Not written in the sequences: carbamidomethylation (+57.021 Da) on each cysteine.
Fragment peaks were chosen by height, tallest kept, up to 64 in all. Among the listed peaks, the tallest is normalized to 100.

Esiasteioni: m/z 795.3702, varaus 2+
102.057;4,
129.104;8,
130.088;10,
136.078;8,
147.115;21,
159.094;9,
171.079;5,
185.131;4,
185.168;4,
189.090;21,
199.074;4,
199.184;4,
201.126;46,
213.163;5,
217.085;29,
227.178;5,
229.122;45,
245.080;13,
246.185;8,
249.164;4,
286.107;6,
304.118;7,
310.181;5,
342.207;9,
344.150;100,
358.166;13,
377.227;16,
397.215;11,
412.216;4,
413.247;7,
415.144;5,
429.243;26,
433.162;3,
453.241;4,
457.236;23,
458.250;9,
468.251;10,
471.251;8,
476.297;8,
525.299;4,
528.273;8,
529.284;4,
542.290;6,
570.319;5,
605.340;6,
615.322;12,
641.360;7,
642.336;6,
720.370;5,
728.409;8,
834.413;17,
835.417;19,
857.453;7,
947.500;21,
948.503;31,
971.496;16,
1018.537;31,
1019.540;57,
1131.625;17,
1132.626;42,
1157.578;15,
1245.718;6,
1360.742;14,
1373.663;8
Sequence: SESEWNELFASYK
Conf.: 99%
Lower-ranked matches: none close
Molecular formula: C72H100N16O25 | Theoretical neutral mass: 1588.7046 Da | Cleavages seen: 11 of 12 | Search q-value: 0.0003 | Protein: Transketolase (tkt, A0AAW8R8E8) | Taxon: Carnobacterium divergens | Measured neutral mass: 1588.726 Da | Residues whose order the peaks leave open: S1-E2
Ions assigned:
imm(E) 102.057
y(1)-H2O 129.104
y(1)-NH3 130.088
imm(Y) 136.078
y(1) 147.115
imm(W) 159.094
a(2) 189.090
b(2)-H2O 199.074
b(2) 217.085
b(3)-H2O 286.107
b(3) 304.118
y(2) 310.181
y(3) 397.215
b(4) 433.162
y(4) 468.251
y(5) 615.322
y(6) 728.409
y(7) 857.453
y(8) 971.496
y(9) 1157.578
y(11) 1373.663
Further peaks fit a co-eluting peptide: VEDILALNDEVMVK (2+), giving b(2) 229.122, y(2) 246.185, b(3) 344.150, y(3) 377.227, b(4) 457.236, y(4) 476.297, b(5) 570.319, y(5) 605.340, b(6) 641.360, y(6) 720.370, y(7) 834.413, y(8) 947.500, y(9) 1018.537, y(10) 1131.625

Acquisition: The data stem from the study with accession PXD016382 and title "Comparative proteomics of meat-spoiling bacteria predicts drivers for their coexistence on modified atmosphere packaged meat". The sample: material: bacterial cells; medium: meat simulation medium; time: exponential growth phase. The protease used was trypsin. The mass spectrometer used was Q Exactive HF-X, with HCD as the fragmentation method.